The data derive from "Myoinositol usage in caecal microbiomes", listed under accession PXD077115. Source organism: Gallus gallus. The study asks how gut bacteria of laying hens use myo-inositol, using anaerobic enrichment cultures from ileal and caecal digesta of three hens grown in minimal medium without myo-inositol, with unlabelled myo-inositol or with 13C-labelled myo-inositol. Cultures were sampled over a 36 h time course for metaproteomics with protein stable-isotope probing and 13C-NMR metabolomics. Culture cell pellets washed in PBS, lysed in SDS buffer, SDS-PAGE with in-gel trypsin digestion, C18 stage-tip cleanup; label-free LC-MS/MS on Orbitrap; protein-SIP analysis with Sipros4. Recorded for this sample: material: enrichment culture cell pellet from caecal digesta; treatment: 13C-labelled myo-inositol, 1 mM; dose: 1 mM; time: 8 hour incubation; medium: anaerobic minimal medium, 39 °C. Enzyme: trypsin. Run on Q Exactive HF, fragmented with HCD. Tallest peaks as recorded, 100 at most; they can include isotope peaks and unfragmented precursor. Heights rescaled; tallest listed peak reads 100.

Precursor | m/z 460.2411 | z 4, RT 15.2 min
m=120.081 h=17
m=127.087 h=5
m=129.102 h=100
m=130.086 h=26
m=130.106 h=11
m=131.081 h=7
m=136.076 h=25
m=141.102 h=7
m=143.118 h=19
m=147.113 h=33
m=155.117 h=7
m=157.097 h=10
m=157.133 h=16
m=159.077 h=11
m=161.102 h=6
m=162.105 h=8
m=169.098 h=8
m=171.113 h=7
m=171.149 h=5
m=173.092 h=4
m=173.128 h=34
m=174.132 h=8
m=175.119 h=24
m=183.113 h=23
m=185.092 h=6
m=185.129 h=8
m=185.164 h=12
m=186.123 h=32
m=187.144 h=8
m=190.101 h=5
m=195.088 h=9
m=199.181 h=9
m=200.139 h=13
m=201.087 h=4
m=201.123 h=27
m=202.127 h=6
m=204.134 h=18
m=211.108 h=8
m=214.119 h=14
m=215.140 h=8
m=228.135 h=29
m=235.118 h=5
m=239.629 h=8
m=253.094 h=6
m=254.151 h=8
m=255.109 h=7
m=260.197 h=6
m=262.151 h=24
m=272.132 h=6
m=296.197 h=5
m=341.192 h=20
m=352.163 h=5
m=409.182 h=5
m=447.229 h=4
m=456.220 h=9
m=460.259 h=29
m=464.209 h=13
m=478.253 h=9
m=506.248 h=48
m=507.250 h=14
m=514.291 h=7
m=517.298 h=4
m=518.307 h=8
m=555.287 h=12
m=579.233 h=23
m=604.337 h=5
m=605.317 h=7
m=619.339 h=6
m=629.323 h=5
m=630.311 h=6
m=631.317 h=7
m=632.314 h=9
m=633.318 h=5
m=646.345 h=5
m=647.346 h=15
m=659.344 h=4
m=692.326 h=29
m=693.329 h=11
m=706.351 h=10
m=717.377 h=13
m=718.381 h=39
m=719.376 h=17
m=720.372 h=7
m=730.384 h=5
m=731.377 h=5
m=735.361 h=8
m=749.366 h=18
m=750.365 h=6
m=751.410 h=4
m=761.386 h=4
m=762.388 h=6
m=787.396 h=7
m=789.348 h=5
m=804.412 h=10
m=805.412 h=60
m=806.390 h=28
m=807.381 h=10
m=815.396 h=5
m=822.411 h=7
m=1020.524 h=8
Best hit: DRPHVNVGTIGHVDHGK
ID confidence: 99%
Lower-ranked matches: none in contention
Mods: none
Elemental formula: C78H124N28O24
Cleavages seen: 10 of 16
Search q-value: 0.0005
Protein's organism: Gallus gallus
Neutral mass: 1836.935 Da
Fragment ions:
* 147.113 = y1
* 204.134 = y2
* 341.192 = y3
* 456.220 = y4
* 555.287 = y5
* 749.366 = y7
* 1020.524 = y10
* 272.132 = b2
* 506.248 = b4
* 605.317 = b5
* 129.102 = y1-H2O
* 130.086 = y1-NH3
* 186.123 = y2-H2O
* 255.109 = b2-NH3
* 352.163 = b3-NH3
* 478.253 = a4
* 130.106 = y1-H2O 13C
* 507.250 = b4 13C
* 750.365 = y7 13C